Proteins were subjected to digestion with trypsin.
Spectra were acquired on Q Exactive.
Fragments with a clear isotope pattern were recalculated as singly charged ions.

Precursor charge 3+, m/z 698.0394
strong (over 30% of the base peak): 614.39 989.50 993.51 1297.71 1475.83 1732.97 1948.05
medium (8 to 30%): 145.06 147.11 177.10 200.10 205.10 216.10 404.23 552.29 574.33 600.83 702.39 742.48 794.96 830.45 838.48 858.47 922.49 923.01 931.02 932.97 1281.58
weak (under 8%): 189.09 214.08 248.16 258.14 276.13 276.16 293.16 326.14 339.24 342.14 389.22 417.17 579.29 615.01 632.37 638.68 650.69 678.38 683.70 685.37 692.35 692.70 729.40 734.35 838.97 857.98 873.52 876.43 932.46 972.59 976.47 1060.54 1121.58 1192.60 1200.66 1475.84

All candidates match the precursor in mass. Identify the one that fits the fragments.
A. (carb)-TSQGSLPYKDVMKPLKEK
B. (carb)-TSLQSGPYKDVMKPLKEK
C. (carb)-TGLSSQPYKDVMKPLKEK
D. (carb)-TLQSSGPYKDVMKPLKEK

Answer: A
Counting the matched b and y ions gives 14 for A, 10 for B, 9 for C and 10 for D.

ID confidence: probable
Fragment annotation:
  145.06 b1
  147.11 y1
  214.08 b2-H2O
  216.10 internal-SQ
  258.14 y2-H2O
  276.16 y2
  339.24 internal-KPL
  342.14 b3-H2O
  389.22 internal-PYK
  417.17 b4
  614.39 y5
  729.40 y12-H2O^2
  742.48 y6
  794.96 y13^2
  838.48 y14^2
  857.98 y15-H2O^2
  858.47 y15-NH3^2
  873.52 y7
  922.49 y16-NH3^2
  931.02 y16^2
  972.59 y8
  1475.83 y12
  1732.97 y15
  1948.05 y17